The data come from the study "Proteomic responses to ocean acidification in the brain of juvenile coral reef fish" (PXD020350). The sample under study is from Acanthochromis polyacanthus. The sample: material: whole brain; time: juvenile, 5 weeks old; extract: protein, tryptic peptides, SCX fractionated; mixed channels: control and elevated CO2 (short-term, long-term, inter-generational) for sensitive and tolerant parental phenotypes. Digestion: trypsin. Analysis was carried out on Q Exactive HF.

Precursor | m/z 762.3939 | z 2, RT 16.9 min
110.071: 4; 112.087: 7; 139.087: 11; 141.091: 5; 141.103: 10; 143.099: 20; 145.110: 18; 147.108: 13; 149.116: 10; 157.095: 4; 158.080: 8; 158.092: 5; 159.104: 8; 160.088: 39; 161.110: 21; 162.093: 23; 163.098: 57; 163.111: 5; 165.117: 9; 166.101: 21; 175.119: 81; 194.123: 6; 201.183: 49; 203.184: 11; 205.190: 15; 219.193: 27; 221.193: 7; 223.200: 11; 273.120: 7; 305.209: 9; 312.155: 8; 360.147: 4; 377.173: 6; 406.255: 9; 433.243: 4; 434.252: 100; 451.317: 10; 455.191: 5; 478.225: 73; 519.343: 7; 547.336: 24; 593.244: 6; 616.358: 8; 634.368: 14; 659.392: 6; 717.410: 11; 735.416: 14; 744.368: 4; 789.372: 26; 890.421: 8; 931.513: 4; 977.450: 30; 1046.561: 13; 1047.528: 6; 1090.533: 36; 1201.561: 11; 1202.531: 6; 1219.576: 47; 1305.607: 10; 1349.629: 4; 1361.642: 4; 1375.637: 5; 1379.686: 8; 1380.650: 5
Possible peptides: {"[iTRAQ8plex]-EISTPVDTSDR": "99%"}
Modified residues: an iTRAQ 8-plex tag on the N-terminus | Calculated monoisotopic mass: 1522.7782 Da | Mass error: -3.2 ppm | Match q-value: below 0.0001 | Neutral mass: 1522.773 Da
Interpreted peaks:
434.252: b(1)
175.119: y(1)
478.225: y(4)
1090.533: y(10)
977.450: y(9)
789.372: y(7)
547.336: b(2)
634.368: b(3)
735.416: b(4)
1046.561: b(7)
717.410: b(4)-H2O
305.209: tag ion
406.255: a(1)
890.421: y(8)
616.358: b(3)-H2O
312.155: internal PVD
112.087: imm. R-NH3
519.343: a(2)
273.120: y(2)-NH3
377.173: y(3)
593.244: y(5)
158.092: y(1)-NH3
360.147: y(3)-NH3